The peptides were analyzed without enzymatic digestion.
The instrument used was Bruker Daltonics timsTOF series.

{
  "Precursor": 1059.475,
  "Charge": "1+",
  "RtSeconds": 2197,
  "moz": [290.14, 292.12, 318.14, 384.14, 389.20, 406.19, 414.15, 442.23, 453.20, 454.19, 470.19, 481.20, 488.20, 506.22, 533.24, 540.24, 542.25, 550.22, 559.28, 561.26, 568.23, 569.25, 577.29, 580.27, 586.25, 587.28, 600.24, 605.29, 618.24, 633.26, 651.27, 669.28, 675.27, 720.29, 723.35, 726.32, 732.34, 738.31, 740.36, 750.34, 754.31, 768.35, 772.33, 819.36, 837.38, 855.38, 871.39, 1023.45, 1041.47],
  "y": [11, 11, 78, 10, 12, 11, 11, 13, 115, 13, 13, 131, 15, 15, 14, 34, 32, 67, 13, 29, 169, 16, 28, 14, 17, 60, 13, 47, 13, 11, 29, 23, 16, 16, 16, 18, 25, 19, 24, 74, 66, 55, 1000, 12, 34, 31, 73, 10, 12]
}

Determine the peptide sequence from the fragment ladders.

The neutral mass calculated from the precursor m/z 1059.475 and charge 1+ is 1058.468 Da.

Reading from the C-terminal end, the y series starts at water plus a proton (19.018):
y2 292.12: +273.10 = tentatively S + W, order unknown
y ion 675.27: +383.15 = a gap that this step does not resolve
y ion 772.33: +97.06 = P
y ion 871.39: +99.06 = V
The gap from the last y ion to the whole peptide (MH+) is 188.08, which corresponds to tentatively S + T, order unknown

From a start of one proton (1.007), the b ions read from the N-terminal end:
b ion 442.23: +441.22 = a gap that this step does not resolve
b ion 605.29: +163.06 = Y
b ion 768.35: +163.06 = Y
b ion 855.38: +87.03 = S
Final b -> MH+ less water: 186.08 = W

b 442.23 plus y 675.27 differs from the neutral mass plus two protons by 57.02 = G

What the steps support is <188.08>VPGYYSW; they leave the rest open.

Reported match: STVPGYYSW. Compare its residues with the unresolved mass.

ST weighs 188.080, for the gap of 188.08.
Whole peptide: calculated 1058.471 Da, measured 1058.468.

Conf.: 99%
Annotated peaks: 292.12 is y2, 675.27 is y5, 772.33 is y6, 871.39 is y7, 442.23 is b5, 605.29 is b6, 768.35 is b7, 855.38 is b8, 600.24 is y4-H2O, 754.31 is y6-H2O, 587.28 is b6-H2O, 750.34 is b7-H2O, 837.38 is b8-H2O, 577.29 is a6, 740.36 is a7, 318.14 is internal PGY, 481.20 is internal PGYY, 568.23 is internal PGYYS